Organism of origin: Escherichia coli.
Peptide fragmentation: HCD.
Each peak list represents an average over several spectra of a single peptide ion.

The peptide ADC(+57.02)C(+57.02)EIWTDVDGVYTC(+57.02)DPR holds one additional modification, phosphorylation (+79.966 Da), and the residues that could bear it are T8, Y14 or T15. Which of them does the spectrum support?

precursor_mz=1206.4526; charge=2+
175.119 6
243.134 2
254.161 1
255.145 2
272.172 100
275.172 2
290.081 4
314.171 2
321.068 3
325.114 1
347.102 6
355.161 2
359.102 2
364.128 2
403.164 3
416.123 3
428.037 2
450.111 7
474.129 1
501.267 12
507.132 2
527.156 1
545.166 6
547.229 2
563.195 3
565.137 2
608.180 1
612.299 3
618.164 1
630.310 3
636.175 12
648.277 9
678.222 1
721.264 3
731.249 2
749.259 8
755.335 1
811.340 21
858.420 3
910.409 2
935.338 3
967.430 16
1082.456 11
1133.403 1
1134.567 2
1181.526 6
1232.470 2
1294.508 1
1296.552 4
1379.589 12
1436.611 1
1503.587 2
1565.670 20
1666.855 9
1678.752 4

Agreement with y6 at 811.340, y8 at 967.430 and y9 at 1082.456 is found for T8 but not for Y14. T8, not T15, is consistent with y6 at 811.340, y8 at 967.430 and y9 at 1082.456. Answer: T8 (ADC(+57.02)C(+57.02)EIWT(+79.97)DVDGVYTC(+57.02)DPR).

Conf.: 99%
Fragment ions: 175.119 (y1), 272.172 (y2), 547.229 (y4), 648.277 (y5), 811.340 (y6), 910.409 (y7), 967.430 (y8), 1082.456 (y9), 1181.526 (y10), 1296.552 (y11), 347.102 (b3), 507.132 (b4), 636.175 (b5), 749.259 (b6), 935.338 (b7), 254.161 (y2-H2O), 255.145 (y2-NH3), 1379.589 (y12-H3PO4), 1565.670 (y13-H3PO4), 1678.752 (y14-H3PO4), 618.164 (b5-H2O), 731.249 (b6-H2O), 1133.403 (b9-H3PO4), 1232.470 (b10-H3PO4), 1503.587 (b13-H3PO4), 608.180 (a5), 721.264 (a6), 243.134 (int EI), 290.081 (int C(+57.02)E), 321.068 (int C(+57.02)C(+57.02)), 403.164 (int C(+57.02)EI), 450.111 (int C(+57.02)C(+57.02)E), 563.195 (int C(+57.02)C(+57.02)EI), 565.137 (int DC(+57.02)C(+57.02)E)